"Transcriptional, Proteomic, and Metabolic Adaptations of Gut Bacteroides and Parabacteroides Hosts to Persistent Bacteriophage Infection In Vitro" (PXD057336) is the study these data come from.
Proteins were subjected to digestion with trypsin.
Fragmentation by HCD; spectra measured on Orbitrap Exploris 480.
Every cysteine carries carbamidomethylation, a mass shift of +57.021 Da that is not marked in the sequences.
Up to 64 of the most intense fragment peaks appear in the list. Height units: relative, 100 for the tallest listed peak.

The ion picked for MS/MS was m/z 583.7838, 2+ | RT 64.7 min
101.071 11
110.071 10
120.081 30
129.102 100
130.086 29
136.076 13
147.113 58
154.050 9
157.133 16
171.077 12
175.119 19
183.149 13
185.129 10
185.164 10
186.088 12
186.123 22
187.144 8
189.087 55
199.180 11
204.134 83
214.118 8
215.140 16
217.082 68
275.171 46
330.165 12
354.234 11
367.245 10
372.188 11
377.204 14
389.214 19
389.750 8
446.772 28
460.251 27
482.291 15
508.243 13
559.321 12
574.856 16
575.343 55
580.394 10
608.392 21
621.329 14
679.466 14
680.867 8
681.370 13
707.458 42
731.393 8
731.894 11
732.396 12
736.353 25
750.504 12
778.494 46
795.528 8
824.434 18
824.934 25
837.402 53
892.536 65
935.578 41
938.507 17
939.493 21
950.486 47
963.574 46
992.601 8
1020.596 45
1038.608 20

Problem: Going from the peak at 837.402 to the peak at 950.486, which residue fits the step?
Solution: The gap equals 113.084 and corresponds to leucine or isoleucine (L/I), which has a residue mass of 113.084.

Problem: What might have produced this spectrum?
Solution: SELTDIMTEK (99%)

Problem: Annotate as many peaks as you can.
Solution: y1-H2O at 129.102, y1-NH3 at 130.086, y1 at 147.113, a2 at 189.087, b2 at 217.082, b3 at 330.165, y3 at 377.204, y4 at 508.243, y5 at 621.329, y6 at 736.353, y7 at 837.402, y8 at 950.486

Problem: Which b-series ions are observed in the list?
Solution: b2 and b3.

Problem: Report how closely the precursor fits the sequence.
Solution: The calculated value is m/z 583.7841, and the resulting error is -0.5 ppm.